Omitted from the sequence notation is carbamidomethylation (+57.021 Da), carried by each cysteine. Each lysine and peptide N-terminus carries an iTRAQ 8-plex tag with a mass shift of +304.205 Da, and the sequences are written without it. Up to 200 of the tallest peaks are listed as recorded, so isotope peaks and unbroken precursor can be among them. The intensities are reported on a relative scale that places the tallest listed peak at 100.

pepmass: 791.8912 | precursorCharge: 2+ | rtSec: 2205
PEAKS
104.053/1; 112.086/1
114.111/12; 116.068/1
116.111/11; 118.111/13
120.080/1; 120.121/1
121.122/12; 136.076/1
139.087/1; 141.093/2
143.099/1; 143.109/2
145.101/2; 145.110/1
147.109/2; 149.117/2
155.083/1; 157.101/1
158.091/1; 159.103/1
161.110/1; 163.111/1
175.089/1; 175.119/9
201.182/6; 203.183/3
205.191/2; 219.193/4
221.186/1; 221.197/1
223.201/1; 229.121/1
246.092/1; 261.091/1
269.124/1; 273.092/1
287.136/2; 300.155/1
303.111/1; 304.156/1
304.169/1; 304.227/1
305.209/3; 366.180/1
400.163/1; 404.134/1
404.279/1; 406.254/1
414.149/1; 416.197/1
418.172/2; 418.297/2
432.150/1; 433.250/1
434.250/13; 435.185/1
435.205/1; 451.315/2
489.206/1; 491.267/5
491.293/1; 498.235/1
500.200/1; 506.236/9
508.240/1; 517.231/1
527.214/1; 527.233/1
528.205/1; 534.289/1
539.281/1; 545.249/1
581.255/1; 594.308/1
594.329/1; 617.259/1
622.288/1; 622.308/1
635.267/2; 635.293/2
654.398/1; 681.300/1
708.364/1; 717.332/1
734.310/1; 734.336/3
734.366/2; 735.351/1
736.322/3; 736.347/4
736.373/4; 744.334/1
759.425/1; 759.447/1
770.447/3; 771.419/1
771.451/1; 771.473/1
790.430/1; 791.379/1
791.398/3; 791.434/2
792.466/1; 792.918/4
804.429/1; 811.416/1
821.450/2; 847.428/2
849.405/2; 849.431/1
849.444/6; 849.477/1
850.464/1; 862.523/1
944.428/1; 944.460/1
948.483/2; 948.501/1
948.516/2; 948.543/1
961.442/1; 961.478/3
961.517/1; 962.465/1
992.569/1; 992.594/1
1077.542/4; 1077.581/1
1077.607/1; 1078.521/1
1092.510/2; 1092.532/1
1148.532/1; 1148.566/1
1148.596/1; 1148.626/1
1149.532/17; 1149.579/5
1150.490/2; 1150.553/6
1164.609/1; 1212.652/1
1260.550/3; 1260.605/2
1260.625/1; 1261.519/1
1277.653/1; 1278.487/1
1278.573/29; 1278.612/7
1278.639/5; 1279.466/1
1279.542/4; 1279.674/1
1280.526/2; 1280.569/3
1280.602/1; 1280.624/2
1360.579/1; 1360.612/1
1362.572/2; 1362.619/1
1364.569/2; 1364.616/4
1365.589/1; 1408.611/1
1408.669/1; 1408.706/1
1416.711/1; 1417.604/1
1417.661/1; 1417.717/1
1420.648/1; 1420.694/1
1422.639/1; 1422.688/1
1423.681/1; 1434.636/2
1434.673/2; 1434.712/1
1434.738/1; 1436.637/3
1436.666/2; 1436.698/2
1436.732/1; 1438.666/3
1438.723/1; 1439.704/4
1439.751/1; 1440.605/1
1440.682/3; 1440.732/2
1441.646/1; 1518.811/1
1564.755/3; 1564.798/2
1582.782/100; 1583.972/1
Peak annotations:
* 175.119 = y1
* 304.156 = y2
* 435.205 = y3
* 506.236 = y4
* 635.293 = y5
* 734.336 = y6
* 847.428 = y7
* 961.478 = y8
* 1092.510 = y9
* 1149.532 = y10
* 434.250 = b1
* 491.267 = b2
* 622.308 = b3
* 736.373 = b4
* 849.444 = b5
* 948.516 = b6
* 1077.542 = b7
* 1148.596 = b8
* 1408.669 = b10
* 158.091 = y1-17
* 287.136 = y2-17
* 418.172 = y3-17
* 489.206 = y4-17
* 617.259 = y5-18
* 717.332 = y6-17
* 944.460 = y8-17
* 406.254 = a1
* 594.329 = a3
* 708.364 = a4
* 1582.782 = prec
* 300.155 = int. VEA
* 303.111 = int. GMN
* 104.053 = imm. M
* 112.086 = imm. R-17
* 305.209 = intact tag
* 114.111 = reporter ion
* 116.111 = reporter ion
* 118.111 = reporter ion
* 120.121 = reporter ion
* 121.122 = reporter ion
Sequence: EGMNIVEAMER
Chance of being right: 99%
Alternative assignments: n/a
PTMs: only the fixed ones
Formula: C58[13C]7H111N18[15N]O22S2
Theoretical neutral mass: 1581.7798 Da
Precursor mass error: -7.5 ppm
Matched intensity: 50%
Bond coverage: 10 of 10
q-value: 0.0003
Neutral mass: 1581.768 Da

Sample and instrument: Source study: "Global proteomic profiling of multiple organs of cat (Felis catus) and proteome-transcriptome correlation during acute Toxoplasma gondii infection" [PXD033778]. Derived from Felis catus. Conditions of this sample: time: 7 days post-infection. enzyme=trypsin. The peptides were measured on TripleTOF 5600.